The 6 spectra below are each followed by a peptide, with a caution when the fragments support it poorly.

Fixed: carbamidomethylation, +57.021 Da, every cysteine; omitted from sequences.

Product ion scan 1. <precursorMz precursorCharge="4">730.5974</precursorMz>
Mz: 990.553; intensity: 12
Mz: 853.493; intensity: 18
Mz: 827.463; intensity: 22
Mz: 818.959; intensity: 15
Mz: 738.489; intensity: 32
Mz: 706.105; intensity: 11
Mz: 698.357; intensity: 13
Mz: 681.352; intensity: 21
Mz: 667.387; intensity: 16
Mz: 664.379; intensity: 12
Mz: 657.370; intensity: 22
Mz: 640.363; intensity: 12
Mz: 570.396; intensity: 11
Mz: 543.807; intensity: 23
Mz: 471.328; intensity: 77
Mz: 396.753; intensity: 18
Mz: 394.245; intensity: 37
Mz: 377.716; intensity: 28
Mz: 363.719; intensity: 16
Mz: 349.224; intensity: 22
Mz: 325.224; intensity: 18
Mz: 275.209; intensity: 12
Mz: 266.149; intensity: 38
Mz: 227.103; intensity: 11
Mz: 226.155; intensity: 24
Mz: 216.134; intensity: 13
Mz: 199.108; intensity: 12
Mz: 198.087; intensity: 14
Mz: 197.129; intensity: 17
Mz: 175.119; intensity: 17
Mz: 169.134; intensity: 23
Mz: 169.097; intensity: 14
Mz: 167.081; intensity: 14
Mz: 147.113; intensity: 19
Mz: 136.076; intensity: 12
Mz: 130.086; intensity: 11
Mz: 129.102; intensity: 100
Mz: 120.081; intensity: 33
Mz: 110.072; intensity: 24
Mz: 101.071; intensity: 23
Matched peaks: none made
Leading candidate: unassigned

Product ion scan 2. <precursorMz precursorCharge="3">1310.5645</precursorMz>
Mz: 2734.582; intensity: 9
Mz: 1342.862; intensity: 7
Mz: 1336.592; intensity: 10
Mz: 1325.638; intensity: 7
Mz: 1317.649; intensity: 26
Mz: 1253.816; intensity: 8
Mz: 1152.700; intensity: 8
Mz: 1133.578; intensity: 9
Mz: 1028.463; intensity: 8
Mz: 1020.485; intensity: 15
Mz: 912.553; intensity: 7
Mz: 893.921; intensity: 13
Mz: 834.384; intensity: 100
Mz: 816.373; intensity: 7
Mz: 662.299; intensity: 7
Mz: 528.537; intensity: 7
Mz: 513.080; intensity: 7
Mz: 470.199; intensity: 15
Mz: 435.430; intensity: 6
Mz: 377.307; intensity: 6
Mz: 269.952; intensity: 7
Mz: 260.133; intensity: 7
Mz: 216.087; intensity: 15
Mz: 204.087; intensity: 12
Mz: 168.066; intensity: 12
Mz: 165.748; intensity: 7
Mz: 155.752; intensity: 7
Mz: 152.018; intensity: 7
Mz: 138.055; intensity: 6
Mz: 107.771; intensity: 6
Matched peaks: none made
Leading candidate: not identified

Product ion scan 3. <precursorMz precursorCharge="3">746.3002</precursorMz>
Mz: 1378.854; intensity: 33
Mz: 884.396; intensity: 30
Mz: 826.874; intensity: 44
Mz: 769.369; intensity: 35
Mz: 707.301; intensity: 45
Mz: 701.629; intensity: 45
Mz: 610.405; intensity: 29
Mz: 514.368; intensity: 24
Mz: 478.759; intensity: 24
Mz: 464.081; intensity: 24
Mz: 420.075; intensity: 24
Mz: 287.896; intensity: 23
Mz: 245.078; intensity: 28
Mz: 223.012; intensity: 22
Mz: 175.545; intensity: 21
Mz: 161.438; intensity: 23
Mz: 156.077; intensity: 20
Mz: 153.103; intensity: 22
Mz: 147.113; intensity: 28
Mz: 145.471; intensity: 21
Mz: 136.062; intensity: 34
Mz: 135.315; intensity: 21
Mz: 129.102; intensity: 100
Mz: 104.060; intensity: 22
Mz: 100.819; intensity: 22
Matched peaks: none made
Leading candidate: no reliable match

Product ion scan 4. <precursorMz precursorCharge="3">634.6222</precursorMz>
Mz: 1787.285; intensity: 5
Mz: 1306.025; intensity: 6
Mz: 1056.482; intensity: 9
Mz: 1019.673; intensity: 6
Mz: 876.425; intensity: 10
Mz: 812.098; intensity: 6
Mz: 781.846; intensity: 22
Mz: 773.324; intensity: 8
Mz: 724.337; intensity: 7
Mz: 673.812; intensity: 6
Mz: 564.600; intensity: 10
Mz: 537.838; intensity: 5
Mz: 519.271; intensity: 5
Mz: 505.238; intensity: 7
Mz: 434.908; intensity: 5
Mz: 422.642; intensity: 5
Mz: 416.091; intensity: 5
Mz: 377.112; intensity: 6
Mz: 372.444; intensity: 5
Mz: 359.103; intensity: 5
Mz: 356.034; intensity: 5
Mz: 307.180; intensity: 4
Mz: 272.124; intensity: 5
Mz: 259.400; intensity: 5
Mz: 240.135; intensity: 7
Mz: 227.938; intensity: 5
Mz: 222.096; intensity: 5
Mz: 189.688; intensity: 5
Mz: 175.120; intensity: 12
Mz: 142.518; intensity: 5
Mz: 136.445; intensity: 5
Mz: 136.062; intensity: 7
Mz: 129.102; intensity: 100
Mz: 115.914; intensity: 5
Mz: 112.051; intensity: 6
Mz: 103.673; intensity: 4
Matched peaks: none made
Leading candidate: not identified

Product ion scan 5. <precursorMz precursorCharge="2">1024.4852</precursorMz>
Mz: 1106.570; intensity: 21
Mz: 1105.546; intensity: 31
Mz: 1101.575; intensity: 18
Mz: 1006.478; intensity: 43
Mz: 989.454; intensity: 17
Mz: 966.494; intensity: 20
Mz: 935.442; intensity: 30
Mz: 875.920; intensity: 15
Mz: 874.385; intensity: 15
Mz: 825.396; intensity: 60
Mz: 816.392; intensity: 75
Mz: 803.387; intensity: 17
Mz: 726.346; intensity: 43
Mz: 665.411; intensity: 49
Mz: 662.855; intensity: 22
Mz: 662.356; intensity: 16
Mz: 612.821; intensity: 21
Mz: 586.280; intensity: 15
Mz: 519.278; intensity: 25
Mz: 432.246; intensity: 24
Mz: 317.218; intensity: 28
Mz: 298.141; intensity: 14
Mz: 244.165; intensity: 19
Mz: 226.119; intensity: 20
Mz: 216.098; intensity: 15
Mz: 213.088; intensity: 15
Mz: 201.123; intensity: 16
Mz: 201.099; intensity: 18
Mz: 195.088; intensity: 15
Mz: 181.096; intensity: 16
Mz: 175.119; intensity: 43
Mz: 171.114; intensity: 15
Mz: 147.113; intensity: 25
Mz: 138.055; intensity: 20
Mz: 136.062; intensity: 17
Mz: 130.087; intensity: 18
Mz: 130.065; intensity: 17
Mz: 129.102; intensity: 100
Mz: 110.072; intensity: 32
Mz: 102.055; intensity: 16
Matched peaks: none made
Leading candidate: not identified

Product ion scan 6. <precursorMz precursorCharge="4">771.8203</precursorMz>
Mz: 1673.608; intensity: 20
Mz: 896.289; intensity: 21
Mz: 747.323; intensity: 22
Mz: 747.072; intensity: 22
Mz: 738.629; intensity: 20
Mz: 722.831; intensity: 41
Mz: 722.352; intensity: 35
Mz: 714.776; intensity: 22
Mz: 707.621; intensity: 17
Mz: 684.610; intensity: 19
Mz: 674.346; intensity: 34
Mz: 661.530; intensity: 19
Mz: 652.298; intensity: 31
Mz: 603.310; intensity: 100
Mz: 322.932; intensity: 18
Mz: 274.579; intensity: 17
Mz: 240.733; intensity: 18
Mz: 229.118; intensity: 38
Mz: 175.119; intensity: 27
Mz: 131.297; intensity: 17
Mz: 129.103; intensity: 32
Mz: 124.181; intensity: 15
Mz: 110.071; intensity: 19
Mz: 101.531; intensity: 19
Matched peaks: none made
Leading candidate: no peptide assigned

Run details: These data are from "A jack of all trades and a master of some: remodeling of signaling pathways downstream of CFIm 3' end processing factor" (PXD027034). The biological source of the sample is Homo sapiens. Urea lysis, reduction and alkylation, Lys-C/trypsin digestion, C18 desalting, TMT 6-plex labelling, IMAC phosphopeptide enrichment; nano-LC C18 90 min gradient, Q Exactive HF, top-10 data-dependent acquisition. Analysis was carried out on Q Exactive HF.